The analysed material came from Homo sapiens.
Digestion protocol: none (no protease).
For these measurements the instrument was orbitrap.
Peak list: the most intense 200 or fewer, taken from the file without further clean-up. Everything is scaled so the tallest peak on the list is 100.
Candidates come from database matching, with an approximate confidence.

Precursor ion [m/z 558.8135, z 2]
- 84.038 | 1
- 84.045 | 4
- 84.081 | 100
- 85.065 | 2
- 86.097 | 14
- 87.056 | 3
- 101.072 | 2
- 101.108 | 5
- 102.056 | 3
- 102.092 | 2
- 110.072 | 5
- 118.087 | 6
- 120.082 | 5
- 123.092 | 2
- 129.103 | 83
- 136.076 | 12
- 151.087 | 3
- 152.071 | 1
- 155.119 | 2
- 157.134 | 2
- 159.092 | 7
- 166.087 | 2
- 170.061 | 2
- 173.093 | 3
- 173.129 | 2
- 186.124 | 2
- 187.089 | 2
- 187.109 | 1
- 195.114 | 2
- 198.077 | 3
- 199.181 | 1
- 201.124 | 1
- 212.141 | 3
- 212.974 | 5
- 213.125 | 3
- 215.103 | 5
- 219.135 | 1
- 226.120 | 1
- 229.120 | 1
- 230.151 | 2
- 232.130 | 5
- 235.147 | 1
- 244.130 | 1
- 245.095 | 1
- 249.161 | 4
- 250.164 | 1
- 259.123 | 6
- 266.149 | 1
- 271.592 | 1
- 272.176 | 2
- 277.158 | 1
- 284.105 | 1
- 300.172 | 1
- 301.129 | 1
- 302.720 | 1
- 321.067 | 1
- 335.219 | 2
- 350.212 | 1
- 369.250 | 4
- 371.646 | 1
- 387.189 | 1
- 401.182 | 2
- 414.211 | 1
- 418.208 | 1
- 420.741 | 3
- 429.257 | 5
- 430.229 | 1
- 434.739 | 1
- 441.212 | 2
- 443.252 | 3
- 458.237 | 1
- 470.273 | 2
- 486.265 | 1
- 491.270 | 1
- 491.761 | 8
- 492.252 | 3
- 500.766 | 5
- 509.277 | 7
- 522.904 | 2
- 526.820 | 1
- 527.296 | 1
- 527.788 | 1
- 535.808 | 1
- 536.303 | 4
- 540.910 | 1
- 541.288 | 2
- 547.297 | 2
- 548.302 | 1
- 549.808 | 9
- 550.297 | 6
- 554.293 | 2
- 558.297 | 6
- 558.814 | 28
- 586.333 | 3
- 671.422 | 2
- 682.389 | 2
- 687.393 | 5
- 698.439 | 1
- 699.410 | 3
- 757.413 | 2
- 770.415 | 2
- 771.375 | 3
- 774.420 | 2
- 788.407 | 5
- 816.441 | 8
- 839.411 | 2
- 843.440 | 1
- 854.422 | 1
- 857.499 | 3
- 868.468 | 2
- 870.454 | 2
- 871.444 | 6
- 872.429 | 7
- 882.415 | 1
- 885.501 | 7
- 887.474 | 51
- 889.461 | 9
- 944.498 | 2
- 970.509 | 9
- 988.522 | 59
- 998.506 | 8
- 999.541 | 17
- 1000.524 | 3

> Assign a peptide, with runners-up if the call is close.
KTAERLWNV, probability 0.99

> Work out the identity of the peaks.
84.081 (K-NH3 immonium), 988.522 (y8), 887.474 (y7), 558.814 (prec++), 999.541 (b8), 86.097 (L/I immonium), 970.509 (y8-H2O), 549.808 (prec-H2O++), 491.761 (b8-NH3++), 816.441 (y6), 885.501 (b7), 159.092 (W immonium), 550.297 (prec-NH3++), 118.087 (y1), 215.103 (y2-NH3), 232.130 (y2), 687.393 (y5), 101.108 (a1), 84.045 (E-H2O immonium), 212.141 (b2-H2O), 586.333 (b5), 699.410 (b6), 857.499 (a7), 102.056 (E immonium), 443.252 (b7++), 87.056 (N immonium), 213.125 (b2-NH3), 682.389 (b6-NH3), 230.151 (b2), 401.182 (y3-NH3), 868.468 (b7-NH3), 671.422 (a6), 870.454 (y7-NH3), 470.273 (internal-AERL), 418.208 (y3), 458.237 (internal-TAER), 491.270 (b8-H2O++), 434.739 (b7-NH3++), 430.229 (b4), 350.212 (b6++)

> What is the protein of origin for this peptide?
Retinol dehydrogenase 12 (RDH12, Q96NR8), residues 298 to 306.